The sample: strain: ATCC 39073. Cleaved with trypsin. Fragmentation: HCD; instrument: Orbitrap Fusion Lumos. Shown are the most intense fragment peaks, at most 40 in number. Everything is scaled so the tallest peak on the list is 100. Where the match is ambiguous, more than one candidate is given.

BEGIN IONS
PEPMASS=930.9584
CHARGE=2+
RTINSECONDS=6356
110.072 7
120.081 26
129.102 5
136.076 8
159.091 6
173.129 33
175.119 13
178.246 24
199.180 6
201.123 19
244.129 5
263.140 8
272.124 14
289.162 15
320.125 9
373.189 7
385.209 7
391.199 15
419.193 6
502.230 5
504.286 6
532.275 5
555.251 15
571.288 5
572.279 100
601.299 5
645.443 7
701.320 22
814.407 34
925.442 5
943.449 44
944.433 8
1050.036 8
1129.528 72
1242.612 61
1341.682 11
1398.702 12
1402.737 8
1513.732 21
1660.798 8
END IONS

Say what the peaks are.
175.119 -> y1; 289.162 -> y2; 572.279 -> y5; 701.320 -> y6; 814.407 -> y7; 943.449 -> y8; 1129.528 -> y9; 1242.612 -> y10; 1341.682 -> y11; 1398.702 -> y12; 1513.732 -> y13; 1660.798 -> y14; 201.123 -> b2; 555.251 -> y5-NH3; 925.442 -> y8-H2O; 502.230 -> b5-H2O; 601.299 -> b6-H2O; 173.129 -> a2; 272.124 -> int. N[+0.9840]GV; 320.125 -> int. FN[+0.9840]G; 385.209 -> int. N[+0.9840]GVL; 419.193 -> int. FN[+0.9840]GV; 120.081 -> imm. F; 159.091 -> imm. W

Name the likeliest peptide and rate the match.
1. SIFN[+0.9840]GVLWELEPGENR 99%

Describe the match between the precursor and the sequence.
Against the calculated m/z of 930.9600, the error is -1.7 ppm.